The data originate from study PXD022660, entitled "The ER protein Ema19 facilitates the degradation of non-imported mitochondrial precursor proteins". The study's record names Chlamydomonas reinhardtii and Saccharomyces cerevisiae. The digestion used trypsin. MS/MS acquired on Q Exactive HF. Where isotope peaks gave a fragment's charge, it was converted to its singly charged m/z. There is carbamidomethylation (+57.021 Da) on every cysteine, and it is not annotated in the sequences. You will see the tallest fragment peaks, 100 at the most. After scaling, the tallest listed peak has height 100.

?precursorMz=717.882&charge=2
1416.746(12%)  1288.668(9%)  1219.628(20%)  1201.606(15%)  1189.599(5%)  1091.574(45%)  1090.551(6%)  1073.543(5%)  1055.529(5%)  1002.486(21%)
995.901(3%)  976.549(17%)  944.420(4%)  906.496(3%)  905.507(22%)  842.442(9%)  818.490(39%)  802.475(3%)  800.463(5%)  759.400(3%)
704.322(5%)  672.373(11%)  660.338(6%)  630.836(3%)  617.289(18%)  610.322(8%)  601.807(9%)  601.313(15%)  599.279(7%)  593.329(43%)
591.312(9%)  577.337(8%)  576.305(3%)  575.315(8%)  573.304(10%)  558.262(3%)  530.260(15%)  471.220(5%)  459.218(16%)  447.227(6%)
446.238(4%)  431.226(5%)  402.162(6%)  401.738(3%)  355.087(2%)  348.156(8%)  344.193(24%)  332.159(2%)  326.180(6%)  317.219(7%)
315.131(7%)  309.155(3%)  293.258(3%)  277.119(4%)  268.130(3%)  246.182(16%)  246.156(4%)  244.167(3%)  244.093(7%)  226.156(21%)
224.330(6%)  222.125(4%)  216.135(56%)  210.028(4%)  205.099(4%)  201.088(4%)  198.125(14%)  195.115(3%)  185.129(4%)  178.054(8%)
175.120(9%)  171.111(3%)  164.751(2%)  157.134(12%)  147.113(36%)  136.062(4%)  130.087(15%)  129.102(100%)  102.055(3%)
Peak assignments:
ion	m/z
y1-H2O	129.102
b2	216.135
y10	1091.574
y5	593.329
y7	818.490
y1	147.113
b3	344.193
y8	905.507
PK internal	226.156
y11	1219.628
b6	617.289
y9	976.549
b4	459.218
y2	246.182
y1-NH3	130.087
y11-H2O 2+	601.313
b5	530.260
b2-H2O	198.125
PKP(ox)YAV internal	672.373
PKP(ox)YA internal	573.304
y11-NH3 2+	601.807
b8	842.442
b12	1288.668
y11 2+	610.322
P(ox)YA internal	348.156
y3	317.219
QD internal	244.093
QDA internal	315.131
b6-H2O	599.279
QDAS internal	402.162
P(ox)YAV internal	447.227
b3-H2O	326.180
a4	431.226
b11	1189.599
P(ox)Y internal	277.119
AV internal	171.111
y5-NH3	576.305
Top hit: SKQDASPKP(ox)YAVK
Probability: 0.75
Other contenders: other (confidence 0.25)